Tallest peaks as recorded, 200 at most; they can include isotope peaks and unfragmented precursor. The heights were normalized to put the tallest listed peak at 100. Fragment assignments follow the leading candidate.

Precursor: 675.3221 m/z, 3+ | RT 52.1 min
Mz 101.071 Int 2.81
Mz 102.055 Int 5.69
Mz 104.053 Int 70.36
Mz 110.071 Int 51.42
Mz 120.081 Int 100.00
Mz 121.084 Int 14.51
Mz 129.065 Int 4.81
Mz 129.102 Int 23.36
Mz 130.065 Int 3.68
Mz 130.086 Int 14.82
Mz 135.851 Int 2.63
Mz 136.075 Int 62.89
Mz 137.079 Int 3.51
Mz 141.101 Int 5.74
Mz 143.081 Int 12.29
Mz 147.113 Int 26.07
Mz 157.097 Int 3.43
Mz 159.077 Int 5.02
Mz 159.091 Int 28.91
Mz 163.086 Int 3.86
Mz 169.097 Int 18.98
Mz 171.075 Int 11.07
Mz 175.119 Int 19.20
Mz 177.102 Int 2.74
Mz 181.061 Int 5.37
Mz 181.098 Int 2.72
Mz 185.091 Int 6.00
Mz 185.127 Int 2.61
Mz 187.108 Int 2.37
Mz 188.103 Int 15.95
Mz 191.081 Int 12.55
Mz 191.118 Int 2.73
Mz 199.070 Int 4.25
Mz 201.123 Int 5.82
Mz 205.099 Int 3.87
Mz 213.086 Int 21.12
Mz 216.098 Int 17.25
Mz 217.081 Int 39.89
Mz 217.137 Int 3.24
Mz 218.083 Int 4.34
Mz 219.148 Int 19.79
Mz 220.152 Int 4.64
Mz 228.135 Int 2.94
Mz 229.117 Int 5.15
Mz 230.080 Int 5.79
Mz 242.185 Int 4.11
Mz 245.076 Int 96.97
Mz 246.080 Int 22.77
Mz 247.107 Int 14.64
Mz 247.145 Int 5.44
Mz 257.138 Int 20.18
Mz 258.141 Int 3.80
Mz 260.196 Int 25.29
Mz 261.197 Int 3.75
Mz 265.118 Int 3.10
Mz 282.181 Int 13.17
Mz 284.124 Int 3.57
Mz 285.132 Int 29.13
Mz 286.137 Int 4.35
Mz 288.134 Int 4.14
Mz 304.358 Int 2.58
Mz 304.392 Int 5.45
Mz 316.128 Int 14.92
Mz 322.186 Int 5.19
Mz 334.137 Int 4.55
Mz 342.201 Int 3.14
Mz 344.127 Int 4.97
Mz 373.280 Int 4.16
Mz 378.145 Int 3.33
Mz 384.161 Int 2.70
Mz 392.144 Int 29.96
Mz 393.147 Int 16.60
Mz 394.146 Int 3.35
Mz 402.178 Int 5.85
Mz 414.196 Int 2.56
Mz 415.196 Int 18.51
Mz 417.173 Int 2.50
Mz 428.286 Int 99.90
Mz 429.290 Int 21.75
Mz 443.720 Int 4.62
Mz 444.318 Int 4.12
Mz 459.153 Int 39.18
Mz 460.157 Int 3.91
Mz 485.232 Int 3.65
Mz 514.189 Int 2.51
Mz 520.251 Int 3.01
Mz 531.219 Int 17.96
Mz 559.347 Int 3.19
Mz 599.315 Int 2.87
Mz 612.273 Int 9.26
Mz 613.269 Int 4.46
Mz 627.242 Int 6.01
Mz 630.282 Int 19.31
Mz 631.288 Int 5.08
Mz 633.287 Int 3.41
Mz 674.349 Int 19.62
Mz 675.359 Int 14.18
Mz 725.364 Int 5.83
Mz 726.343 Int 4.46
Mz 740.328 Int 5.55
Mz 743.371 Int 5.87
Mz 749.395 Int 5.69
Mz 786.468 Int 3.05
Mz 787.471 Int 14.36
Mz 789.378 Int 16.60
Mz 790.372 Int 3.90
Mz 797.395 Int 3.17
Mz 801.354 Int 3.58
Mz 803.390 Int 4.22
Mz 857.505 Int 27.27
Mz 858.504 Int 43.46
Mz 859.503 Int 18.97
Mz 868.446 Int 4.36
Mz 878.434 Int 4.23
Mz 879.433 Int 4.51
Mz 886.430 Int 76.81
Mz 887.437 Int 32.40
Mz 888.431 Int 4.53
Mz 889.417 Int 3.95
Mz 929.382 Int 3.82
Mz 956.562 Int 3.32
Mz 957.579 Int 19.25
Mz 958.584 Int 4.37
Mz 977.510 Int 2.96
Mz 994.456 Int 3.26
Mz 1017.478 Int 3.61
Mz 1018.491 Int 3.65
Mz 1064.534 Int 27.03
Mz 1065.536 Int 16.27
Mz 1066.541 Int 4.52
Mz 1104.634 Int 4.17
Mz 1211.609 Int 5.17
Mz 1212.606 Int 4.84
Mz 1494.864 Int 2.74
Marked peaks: y1 +K 147.113, y2 +L 260.196, y4 +PA 428.286, y7 +DMD 789.378, y8 +P 886.430, y8^2+ 443.720, y9 +M 1017.478, b2 +NT 216.098, b3 +W 402.178, b4 +E 531.219, b5 +V 630.282, b6 +I 743.371, y1-18 129.102, y1-17 130.086, y2-18 242.185, y14-17^2+ 803.390, b2-17 199.070, b3-18 384.161, b4-17 514.189, b5-18 612.273, b5-17 613.269, b6-18 725.364, b6-17 726.343, b7-17 889.417, a2 188.103, internal PAL 282.181, internal DPA 284.124, internal EVI 342.201, internal MPD 344.127, internal WEV 415.196, internal PDMD 459.153, internal PDMDPA 627.242, immonium E 102.055, immonium M 104.053, immonium Y 136.075, immonium W 159.091, immonium Y M+1 137.079, y2 M+1 261.197, y4 M+1 429.290, internal PDMD M+1 460.157, b5 M+1 631.288, y8 M+1 887.437
Rank 1: NTWEVIYTMPDMDPALK 99%
Monoisotopic mass: 2022.9431 Da
Share of listed intensity explained: 42%
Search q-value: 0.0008
Source protein: GMP phosphodiesterase delta subunit domain-containing protein (PCOR1329_LOCUS56796, A0ABN9VCH6)
Neutral mass: 2022.944 Da
Order taken from the database: N1-T2, Y7-T8, D11-D13, P14-A15

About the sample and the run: This one is from Prorocentrum donghaiense. Recorded for this sample: material: cells (field phytoplankton); setting: coastal sea, dinoflagellate bloom area; extract: tryptic peptides, high-pH reversed-phase fraction. The peptides come from proteins digested with trypsin. Spectra were acquired by HCD fragmentation; the instrument was Q Exactive HF.